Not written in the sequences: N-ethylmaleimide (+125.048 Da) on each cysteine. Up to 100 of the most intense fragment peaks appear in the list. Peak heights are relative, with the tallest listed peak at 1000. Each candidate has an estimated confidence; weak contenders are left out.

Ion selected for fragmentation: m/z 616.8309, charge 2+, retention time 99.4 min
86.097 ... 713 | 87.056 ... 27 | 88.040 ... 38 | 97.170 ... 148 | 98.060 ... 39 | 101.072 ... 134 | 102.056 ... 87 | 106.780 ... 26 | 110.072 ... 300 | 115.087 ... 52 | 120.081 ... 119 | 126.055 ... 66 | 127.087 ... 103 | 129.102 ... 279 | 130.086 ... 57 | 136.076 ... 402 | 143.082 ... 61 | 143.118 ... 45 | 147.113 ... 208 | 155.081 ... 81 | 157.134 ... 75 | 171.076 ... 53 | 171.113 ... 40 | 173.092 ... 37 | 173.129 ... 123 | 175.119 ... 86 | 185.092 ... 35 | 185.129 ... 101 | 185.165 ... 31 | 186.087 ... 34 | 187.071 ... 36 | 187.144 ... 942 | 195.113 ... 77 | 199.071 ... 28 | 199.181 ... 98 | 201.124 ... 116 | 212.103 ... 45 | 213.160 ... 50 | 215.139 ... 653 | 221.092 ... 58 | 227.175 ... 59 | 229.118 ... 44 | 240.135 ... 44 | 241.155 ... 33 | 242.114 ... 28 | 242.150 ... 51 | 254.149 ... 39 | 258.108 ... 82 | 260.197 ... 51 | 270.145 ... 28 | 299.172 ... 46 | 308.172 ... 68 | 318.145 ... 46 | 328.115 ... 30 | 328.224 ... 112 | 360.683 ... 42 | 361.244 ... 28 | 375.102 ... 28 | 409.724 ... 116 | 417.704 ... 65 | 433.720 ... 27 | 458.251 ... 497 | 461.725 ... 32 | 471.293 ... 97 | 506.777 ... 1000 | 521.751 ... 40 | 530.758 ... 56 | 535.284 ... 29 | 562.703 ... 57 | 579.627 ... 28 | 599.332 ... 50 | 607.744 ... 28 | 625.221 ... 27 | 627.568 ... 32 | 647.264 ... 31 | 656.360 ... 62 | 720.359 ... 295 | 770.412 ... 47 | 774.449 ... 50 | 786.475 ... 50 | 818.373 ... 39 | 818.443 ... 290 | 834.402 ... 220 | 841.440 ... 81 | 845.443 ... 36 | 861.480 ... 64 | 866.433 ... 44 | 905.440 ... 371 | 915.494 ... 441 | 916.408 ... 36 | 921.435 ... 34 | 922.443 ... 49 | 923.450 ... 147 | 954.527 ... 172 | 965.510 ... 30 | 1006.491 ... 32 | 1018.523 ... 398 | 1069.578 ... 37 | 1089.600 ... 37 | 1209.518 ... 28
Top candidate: TIIANPM[Oxidation]DTLK
Probability: 0.99
Modified residues: oxidation on M7 | Cleavages seen: 7 of 10 | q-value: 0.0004 | Precursor neutral mass: 1231.647 Da | Order not shown by the fragments: T1-I2, P6-D8
Peak assignments: 86.10 [immonium L/I]; 87.06 [immonium N]; 88.04 [immonium D]; 129.10 [y1-H2O]; 130.09 [y1-NH3]; 147.11 [y1]; 187.14 [a2]; 215.14 [b2]; 260.20 [y2]; 299.17 [int(IAN)]; 328.22 [b3]; 360.68 [y6++]; 361.24 [y3]; 417.70 [y7++]; 656.36 [y6-CH4SO]; 720.36 [y6]; 834.40 [y7]; 841.44 [y8-CH4SO]; 905.44 [y8]; 954.53 [y9-CH4SO]; 1018.52 [y9]
Apparently also in the isolation window: YGPPPSYPNLK, 2+, precursor 616.82. Ions: 221.09 [b2]; 318.15 [b3]; 471.29 [y4]; 818.44 [y7]; 915.49 [y8]

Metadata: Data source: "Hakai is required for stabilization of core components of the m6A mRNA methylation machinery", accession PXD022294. The sample was sourced from Drosophila melanogaster. Conditions of this sample: strain: S2R+; material: cells; genotype: control knockdown (lacZ dsRNA). Peptides were generated by digestion with trypsin. Recorded with HCD fragmentation (instrument: Q Exactive Plus).